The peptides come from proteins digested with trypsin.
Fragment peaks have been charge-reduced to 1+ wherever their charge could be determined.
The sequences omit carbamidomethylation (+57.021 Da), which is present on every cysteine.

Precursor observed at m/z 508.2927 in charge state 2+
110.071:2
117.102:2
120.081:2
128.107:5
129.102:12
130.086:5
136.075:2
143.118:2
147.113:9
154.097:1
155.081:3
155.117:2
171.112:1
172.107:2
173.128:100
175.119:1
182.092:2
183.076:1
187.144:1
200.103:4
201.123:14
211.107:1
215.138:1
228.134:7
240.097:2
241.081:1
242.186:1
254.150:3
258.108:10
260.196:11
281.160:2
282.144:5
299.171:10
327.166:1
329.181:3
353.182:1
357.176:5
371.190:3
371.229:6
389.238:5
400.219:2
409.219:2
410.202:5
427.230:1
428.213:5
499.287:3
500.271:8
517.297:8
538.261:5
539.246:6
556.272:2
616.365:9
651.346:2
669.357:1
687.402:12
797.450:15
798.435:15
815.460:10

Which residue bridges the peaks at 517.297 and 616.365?
gap=99.068; residue=valine (V); residue mass=99.068

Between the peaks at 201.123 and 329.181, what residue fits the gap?
Peak-to-peak difference 128.058; matches glutamine (Q), residue mass 128.059.

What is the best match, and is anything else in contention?
TVQAVQELK - almost certain, 99%

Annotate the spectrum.
* 129.10 = y1-H2O
* 130.09 = y1-NH3
* 143.12 = internal AV-CO
* 147.11 = y1
* 171.11 = internal AV
* 172.11 = internal QA-CO
* 173.13 = a2
* 200.10 = internal QA
* 201.12 = b2
* 228.13 = internal VQ
* 240.10 = internal QE-H2O
* 242.19 = y2-H2O
* 258.11 = internal QE
* 260.20 = y2
* 299.17 = internal VQA
* 329.18 = b3
* 353.18 = internal QEL-H2O
* 357.18 = internal VQE
* 371.19 = internal QEL
* 371.23 = y3-H2O
* 389.24 = y3
* 400.22 = b4
* 427.23 = internal QAVQ
* 428.21 = internal AVQE
* 499.29 = b5
* 500.27 = y4-NH3
* 517.30 = y4
* 616.37 = y5
* 687.40 = y6
* 797.45 = y7-H2O
* 798.44 = y7-NH3
* 815.46 = y7

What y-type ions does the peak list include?
y1, y2, y3, y4, y5, y6 and y7.